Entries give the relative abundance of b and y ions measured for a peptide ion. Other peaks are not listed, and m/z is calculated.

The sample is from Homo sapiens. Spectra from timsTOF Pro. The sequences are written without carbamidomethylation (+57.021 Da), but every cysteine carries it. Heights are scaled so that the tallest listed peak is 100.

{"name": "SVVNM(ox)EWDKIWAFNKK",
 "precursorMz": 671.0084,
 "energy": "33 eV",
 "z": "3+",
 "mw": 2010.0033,
 "ions": [[275.208, 56, "y2"], [286.176, 38, "b3"], [304.182, 100, "y5++"], [389.251, 43, "y3"], [517.811, 17, "y8++"], [536.319, 88, "y4"], [575.324, 44, "y9++"], [607.356, 71, "y5"], [668.364, 83, "y10++"], [676.297, 8, "b6"], [732.885, 53, "y11++"], [793.436, 80, "y6"], [806.403, 36, "y12++"], [862.376, 35, "b7"], [863.424, 65, "y13++"], [868.909, 69, "b14++"], [906.520, 35, "y7"], [912.959, 95, "y14++"], [977.403, 32, "b8"], [1034.615, 33, "y8"], [1105.498, 40, "b9"], [1149.641, 38, "y9"], [1218.582, 8, "b10"], [1464.763, 36, "y11"]]}

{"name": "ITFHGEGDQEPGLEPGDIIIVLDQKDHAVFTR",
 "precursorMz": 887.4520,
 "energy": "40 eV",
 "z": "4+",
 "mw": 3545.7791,
 "ions": [[423.235, 40, "y3"], [487.264, 18, "y8++"], [493.222, 48, "b9++"], [499.266, 29, "b4"], [522.303, 42, "y4"], [551.294, 79, "y9++"], [593.341, 42, "y5"], [606.270, 53, "b11++"], [608.807, 39, "y10++"], [634.781, 100, "b12++"], [685.330, 53, "b6"], [691.323, 27, "b13++"], [714.883, 45, "y12++"], [730.399, 49, "y6"], [742.352, 32, "b7"], [755.844, 36, "b14++"], [771.425, 32, "y13++"], [827.967, 38, "y14++"], [845.426, 35, "y7"], [857.379, 19, "b8"], [970.534, 59, "y17++"], [1019.060, 49, "y18++"], [1083.581, 27, "y19++"], [1101.580, 31, "y9"], [1114.480, 40, "b10"], [1216.607, 19, "y10"], [1217.160, 23, "y22++"], [1329.691, 15, "y11"], [1381.638, 25, "b13"]]}

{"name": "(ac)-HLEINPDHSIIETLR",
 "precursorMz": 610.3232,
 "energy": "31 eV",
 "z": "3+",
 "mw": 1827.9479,
 "ions": [[288.203, 12, "y2"], [293.161, 38, "b2"], [389.251, 23, "y3"], [422.203, 47, "b3"], [431.209, 42, "b7++"], [484.780, 33, "y8++"], [499.738, 100, "b8++"], [518.293, 39, "y4"], [535.287, 28, "b4"], [542.293, 20, "y9++"], [543.254, 58, "b9++"], [590.820, 33, "y10++"], [599.796, 37, "b10++"], [631.377, 36, "y5"], [647.841, 52, "y11++"], [649.330, 72, "b5"], [656.338, 31, "b11++"], [704.383, 31, "y12++"], [720.859, 22, "b12++"], [744.461, 59, "y6"], [746.383, 37, "b6"], [768.904, 37, "y13++"], [825.446, 63, "y14++"], [831.493, 97, "y7"], [861.410, 37, "b7"], [968.552, 5, "y8"], [1083.579, 10, "y9"], [1180.632, 11, "y10"], [1294.675, 18, "y11"]]}

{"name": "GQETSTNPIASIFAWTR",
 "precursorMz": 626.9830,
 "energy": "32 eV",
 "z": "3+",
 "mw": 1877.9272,
 "ions": [[276.167, 53, "y2"], [416.178, 51, "b4"], [462.246, 28, "y3"], [503.210, 34, "b5"], [533.283, 51, "y4"], [604.257, 16, "b6"], [680.352, 70, "y5"], [718.300, 40, "b7"], [782.910, 53, "y14++"], [793.436, 16, "y6"], [815.353, 33, "b8"], [880.468, 100, "y7"], [928.437, 26, "b9"], [951.505, 33, "y8"], [1064.589, 17, "y9"], [1086.506, 29, "b11"], [1161.641, 19, "y10"]]}

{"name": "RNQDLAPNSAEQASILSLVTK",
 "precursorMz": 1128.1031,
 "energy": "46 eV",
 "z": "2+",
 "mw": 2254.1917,
 "ions": [[347.229, 43, "y3"], [514.237, 96, "b4"], [547.345, 100, "y5"], [627.321, 61, "b5"], [660.429, 51, "y6"], [698.358, 48, "b6"], [909.454, 43, "b8"], [931.582, 38, "y9"], [996.486, 27, "b9"], [1196.565, 40, "b11"], [1482.693, 21, "b14"]]}

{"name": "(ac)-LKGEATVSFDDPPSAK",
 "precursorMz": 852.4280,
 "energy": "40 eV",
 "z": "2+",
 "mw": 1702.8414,
 "ions": [[284.197, 17, "b2"], [305.182, 15, "y3"], [341.218, 26, "b3"], [402.235, 17, "y4"], [470.261, 22, "b4"], [499.287, 100, "y5"], [541.298, 27, "b5"], [614.314, 19, "y6"], [642.346, 25, "b6"], [729.341, 30, "y7"], [741.414, 31, "b7"], [828.446, 21, "b8"], [876.410, 25, "y8"], [963.442, 23, "y9"], [975.515, 11, "b9"], [1062.510, 14, "y10"], [1090.542, 4, "b10"], [1163.558, 21, "y11"], [1205.568, 15, "b11"], [1234.595, 29, "y12"], [1363.638, 10, "y13"], [1420.659, 9, "y14"]]}

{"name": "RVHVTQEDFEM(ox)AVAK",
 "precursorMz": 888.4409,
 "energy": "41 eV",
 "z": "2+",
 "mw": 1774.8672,
 "ions": [[218.150, 78, "y2"], [256.177, 30, "b2"], [317.218, 78, "y3"], [388.255, 64, "y4"], [393.236, 41, "b3"], [492.304, 60, "b4"], [535.291, 35, "y5"], [593.352, 63, "b5"], [664.333, 38, "y6"], [721.410, 100, "b6"], [811.402, 53, "y7"], [850.453, 41, "b7"], [926.429, 64, "y8"], [965.480, 99, "b8"]]}